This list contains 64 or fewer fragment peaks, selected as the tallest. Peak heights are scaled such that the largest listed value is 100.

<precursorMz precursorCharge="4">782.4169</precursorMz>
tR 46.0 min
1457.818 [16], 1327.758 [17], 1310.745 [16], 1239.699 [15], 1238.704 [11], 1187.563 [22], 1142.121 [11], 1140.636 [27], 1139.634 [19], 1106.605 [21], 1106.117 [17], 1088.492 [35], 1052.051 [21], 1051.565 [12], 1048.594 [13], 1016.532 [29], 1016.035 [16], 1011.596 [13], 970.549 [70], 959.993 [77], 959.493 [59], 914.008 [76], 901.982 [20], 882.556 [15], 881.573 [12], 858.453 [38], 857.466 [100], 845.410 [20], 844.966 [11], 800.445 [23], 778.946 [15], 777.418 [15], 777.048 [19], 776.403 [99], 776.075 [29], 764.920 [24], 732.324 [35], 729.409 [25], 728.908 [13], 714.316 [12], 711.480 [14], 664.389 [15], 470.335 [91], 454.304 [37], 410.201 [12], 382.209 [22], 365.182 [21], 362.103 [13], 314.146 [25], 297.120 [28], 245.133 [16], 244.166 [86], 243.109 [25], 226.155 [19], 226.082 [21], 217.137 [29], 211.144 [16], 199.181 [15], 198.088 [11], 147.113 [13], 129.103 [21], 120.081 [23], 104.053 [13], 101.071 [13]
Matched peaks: y(1) 147.11, y(4) 470.34, y(7) 711.48, y(12) 1327.76, y(12)++ 664.39, y(14)++ 764.92, y(15)++ 800.45, y(16)++ 857.47, y(17)++ 914.01, y(18)++ 970.55, y(20)++ 1048.59, y(21)++ 1106.12, b(2) 245.13, b(7) 732.32, b(8) 845.41, b(11) 1088.49, b(12) 1187.56, y(1)-H2O 129.10, y(12)-NH3 1310.75, b(7)-H2O 714.32, a(2) 217.14, imm. M 104.05, imm. F 120.08
What it could be:
1) MLETAGEIADGVLINASNPKDFEAAVPLIK (99%)
PTMs: none
Formula: C139H228N34O45S
Precursor mass error: +2.1 ppm
Matched intensity: 41%
Bond coverage: 15 of 29
Protein: 5,10-methylenetetrahydromethanopterin reductase (mer, Q6M159)
Residues: 155-184
Taxon: Methanococcus maripaludis
Order taken from the database: M1-L2, E3-E7, S17-N18, P19-E23, A24-V26, P27-I29

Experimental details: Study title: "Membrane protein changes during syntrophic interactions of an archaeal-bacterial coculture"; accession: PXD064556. Species listed for the study: Nitratidesulfovibrio vulgaris str. Hildenborough and Methanococcus maripaludis S2. Sample conditions: treatment: monoculture; material: whole cells; medium: CCMA medium, anaerobic, 37 °C; time: stationary phase. Digested with trypsin. The measurements used Orbitrap Exploris 480 as the mass spectrometer and HCD for fragmentation.